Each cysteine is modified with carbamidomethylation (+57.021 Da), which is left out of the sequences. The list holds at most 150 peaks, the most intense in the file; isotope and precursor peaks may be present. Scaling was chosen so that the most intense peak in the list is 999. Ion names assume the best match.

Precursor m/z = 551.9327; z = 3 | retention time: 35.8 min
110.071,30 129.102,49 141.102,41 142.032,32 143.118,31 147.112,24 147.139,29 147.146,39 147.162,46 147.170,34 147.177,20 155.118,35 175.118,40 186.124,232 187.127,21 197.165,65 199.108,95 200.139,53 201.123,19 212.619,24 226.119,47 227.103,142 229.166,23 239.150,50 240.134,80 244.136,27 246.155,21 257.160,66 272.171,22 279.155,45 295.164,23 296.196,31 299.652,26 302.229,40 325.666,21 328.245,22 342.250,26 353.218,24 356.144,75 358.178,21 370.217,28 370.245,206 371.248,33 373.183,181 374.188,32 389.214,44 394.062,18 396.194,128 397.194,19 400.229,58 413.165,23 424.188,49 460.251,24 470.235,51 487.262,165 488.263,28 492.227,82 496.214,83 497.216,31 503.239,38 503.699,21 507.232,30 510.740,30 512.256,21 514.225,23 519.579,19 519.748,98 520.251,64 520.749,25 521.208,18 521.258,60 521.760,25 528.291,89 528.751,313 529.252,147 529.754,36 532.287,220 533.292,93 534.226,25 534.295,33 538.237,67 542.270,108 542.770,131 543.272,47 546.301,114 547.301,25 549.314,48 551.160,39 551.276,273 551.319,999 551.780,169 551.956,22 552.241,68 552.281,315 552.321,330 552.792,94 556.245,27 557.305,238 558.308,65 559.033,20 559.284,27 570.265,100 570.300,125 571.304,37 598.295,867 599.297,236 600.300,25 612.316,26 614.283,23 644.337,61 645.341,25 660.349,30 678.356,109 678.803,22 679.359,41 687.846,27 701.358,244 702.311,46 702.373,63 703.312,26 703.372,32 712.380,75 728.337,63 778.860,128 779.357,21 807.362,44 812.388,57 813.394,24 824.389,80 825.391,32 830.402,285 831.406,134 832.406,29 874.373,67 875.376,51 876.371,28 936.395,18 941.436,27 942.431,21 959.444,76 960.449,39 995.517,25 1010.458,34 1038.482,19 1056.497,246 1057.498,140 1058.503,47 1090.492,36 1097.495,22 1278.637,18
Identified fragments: y1-H2O at 129.102, y1 at 147.112, int EP-CO at 199.108, int PQ at 226.119, int EP at 227.103, y2-H2O at 257.160, y6^2+ at 279.155, b5^2+ at 299.652, int PEE at 356.144, b3 at 373.183, b3 isotope at 374.188, y4 at 389.214, int PEEG at 413.165, y5 at 460.251, b4 at 470.235, y11-H2O^2+ at 519.748, y11-H2O^2+ isotope at 520.251, y11-H2O^2+ 2nd isotope at 520.749, y11^2+ at 528.751, y11^2+ isotope at 529.252, y11^2+ 2nd isotope at 529.754, y6 at 557.305, y6 isotope at 558.308, a5 at 570.300, a5 isotope at 571.304, b5 at 598.295, b5 isotope at 599.297, b5 2nd isotope at 600.300, y7 at 644.337, y7 isotope at 645.341, y8 at 701.358, b7-NH3 at 807.362, y9-H2O at 812.388, y9-H2O isotope at 813.394, b7 at 824.389, b7 isotope at 825.391, y9 at 830.402, y9 isotope at 831.406, y9 2nd isotope at 832.406, y10-H2O at 941.436, y10-H2O isotope at 942.431, y10 at 959.444, y10 isotope at 960.449, b9 at 1010.458, y11-H2O at 1038.482, y11 at 1056.497, y11 isotope at 1057.498, y11 2nd isotope at 1058.503, b10 at 1097.495
Candidate: RSEPQPEEGSPAGGQK
Certainty: 99%
Lower-ranked matches: n/a
Bonds covered: 11 of 15
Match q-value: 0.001
Taxon: Homo sapiens
Observed mass: 1652.776 Da

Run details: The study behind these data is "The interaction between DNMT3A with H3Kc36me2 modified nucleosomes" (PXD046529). Sample origin: Homo sapiens. Cross-linking mass spectrometry of recombinant DNMT3A1 (residues 1-427) bound to H3Kc36me2-modified nucleosomes, to map the interfaces between the methyltransferase and the nucleosome. All runs come from one cross-linked complex and are repeat injections or replicates, with no condition groups. Sample conditions: material: recombinant DNMT3A1 (1-427) in complex with H3Kc36me2 nucleosomes; treatment: EDC/sulfo-NHS cross-linking; extract: gel bands above DNMT3A1 1-427, tryptic digest. Cleavage enzyme: trypsin. The mass spectrometer was Orbitrap Fusion Lumos.